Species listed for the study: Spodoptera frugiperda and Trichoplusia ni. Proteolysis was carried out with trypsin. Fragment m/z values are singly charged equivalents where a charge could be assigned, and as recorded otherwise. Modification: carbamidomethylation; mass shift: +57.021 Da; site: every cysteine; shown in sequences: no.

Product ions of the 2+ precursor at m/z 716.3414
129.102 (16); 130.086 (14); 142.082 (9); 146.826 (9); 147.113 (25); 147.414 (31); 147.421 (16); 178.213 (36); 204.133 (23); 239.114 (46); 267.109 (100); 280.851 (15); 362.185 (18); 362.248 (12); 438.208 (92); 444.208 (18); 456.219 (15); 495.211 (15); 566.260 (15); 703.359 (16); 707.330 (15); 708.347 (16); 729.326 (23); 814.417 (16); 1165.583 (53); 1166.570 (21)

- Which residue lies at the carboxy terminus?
  Lysine (K).

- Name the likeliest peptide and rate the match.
  HELN(+0.98)AYLEQEGK (confidence 0.98)

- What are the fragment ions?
  m/z 129.102: y(1)-H2O
m/z 130.086: y(1)-NH3
m/z 147.113: y(1)
m/z 204.133: y(2)
m/z 239.114: a(2)
m/z 267.109: b(2)
m/z 362.185: b(3)-H2O
m/z 444.208: y(4)-NH3
m/z 495.211: b(4)
m/z 566.260: b(5)
m/z 703.359: y(6)
m/z 707.330: p-H2O++
m/z 729.326: b(6)
m/z 1165.583: y(10)

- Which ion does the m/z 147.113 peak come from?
  The ion y(1) gives the peak at m/z 147.113; it corresponds to the last residue (K), charge 1+.

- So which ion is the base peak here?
  At m/z 267.109: b(2), corresponding to the first 2 residues (HE), charge 1+.

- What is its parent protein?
  97 kDa heat shock protein isoform X1 (LOC113508321, A0A7E5X348, Trichoplusia ni), residues 604 to 615.

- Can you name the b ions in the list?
  b2, b4, b5 and b6.